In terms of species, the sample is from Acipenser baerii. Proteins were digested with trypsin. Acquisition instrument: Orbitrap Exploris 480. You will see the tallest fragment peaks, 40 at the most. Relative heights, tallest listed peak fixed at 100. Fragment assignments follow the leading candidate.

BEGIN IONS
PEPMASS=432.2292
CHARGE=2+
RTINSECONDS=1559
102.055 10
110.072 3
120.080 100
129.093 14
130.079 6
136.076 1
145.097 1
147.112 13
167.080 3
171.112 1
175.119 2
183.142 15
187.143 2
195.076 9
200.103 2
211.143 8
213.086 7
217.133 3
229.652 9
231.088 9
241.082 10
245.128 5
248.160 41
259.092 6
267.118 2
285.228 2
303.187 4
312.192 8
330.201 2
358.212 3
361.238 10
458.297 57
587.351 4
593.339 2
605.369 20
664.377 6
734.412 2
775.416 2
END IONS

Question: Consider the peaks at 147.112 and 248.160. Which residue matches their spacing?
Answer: The spacing of 101.048 matches threonine (T), whose residue mass is 101.048.

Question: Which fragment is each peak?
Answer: 147.112 [y1], 248.160 [y2], 458.297 [y4], 229.652 [y4^2], 605.369 [y5], 303.187 [y5^2], 734.412 [y6], 259.092 [b2], 587.351 [y5-18], 241.082 [b2-18], 102.055 [a1], 211.143 [PI internal], 217.133 [FP-28 internal], 245.128 [FP internal], 312.192 [PIT internal], 358.212 [FPI internal], 120.080 [imm(F)]

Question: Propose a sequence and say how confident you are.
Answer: EEFPITK (99%)

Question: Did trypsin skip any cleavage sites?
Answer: Zero missed sites.

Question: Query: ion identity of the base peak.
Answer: mz=120.080; ion=imm(F); description=the immonium ion of phenylalanine

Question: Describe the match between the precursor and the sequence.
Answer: The computed m/z is 432.2291; the error is therefore +0.2 ppm.

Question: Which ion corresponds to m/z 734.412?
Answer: The peak at m/z 734.412 is y6: the last 6 residues (EFPITK), charge 1+.